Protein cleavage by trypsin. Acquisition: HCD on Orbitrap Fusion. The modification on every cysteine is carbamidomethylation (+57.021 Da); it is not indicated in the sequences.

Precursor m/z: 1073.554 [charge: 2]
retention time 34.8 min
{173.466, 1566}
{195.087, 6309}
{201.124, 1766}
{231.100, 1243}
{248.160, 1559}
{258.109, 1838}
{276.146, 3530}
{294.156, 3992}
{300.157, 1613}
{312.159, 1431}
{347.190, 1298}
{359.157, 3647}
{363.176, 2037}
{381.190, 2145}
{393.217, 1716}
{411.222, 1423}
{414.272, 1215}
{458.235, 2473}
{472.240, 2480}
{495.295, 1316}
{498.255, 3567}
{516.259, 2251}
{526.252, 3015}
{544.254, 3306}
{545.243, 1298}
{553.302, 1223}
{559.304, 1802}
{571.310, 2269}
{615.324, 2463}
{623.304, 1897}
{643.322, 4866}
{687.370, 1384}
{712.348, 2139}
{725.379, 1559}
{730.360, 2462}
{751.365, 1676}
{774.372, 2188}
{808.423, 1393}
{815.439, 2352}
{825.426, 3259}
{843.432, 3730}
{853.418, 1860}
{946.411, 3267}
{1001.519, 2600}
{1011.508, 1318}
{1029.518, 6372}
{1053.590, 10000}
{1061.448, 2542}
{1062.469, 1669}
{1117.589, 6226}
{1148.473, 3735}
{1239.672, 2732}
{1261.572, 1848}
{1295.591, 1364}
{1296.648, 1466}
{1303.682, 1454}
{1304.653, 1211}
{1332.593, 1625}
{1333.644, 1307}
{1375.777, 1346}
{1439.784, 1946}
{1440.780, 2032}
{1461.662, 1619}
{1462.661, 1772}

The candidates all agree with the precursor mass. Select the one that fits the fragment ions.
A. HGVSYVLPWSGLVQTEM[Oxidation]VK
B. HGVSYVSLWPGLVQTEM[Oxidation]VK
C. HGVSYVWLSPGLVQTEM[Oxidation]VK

B

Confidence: 99%
Peak assignments:
393.22 → y3
623.30 → y5
751.37 → y6
1117.59 → y10
559.30 → y10(2+)
1303.68 → y11
195.09 → b2
294.16 → b3
381.19 → b4
544.25 → b5
643.32 → b6
730.36 → b7
843.43 → b8
1029.52 → b9
1296.65 → b12
687.37 → y6-64
1053.59 → y10-64
1239.67 → y11-64
1439.78 → y13-64
276.15 → b3-18
363.18 → b4-18
712.35 → b7-18
825.43 → b8-18
1011.51 → b9-18
516.26 → a5
615.32 → a6
815.44 → a8
1001.52 → a9
359.16 → QTE internal
495.30 → PGLVQ internal
1440.78 → y13-64+i